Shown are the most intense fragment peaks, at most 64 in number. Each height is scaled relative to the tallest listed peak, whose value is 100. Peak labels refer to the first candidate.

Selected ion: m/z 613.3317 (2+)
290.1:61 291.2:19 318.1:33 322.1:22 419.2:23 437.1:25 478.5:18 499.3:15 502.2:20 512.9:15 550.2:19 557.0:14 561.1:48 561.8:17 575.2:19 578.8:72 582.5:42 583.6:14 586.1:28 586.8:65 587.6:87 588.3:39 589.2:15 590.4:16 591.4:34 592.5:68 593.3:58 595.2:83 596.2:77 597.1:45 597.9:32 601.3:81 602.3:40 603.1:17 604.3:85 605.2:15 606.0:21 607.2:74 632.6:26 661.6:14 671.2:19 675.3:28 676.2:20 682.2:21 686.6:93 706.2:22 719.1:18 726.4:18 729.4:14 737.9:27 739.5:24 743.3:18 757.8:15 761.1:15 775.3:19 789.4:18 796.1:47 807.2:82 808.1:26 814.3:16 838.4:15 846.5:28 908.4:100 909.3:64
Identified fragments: 322.1: y2 +FR | 437.1: y3 +D | 550.2: y4 +I | 607.2: y5 +G | 706.2: y6 +V | 807.2: y7 +T | 908.4: y8 +T | 318.1: b2 +(cam)-FI | 419.2: b3 +T | 789.4: b7 | 502.2: b4-H2O | 290.1: a2 | 604.3: precursor-H2O^2+ | 808.1: y7 13C | 909.3: y8 13C
Suggested sequence: (cam)-FITTVGIDFR
How sure: 0.70
Observed mass: 1224.649 Da

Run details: Digestion of the proteins employed trypsin. For these spectra the fragmentation method was CID. The fragment scans are low resolution (about ±0.5 m/z).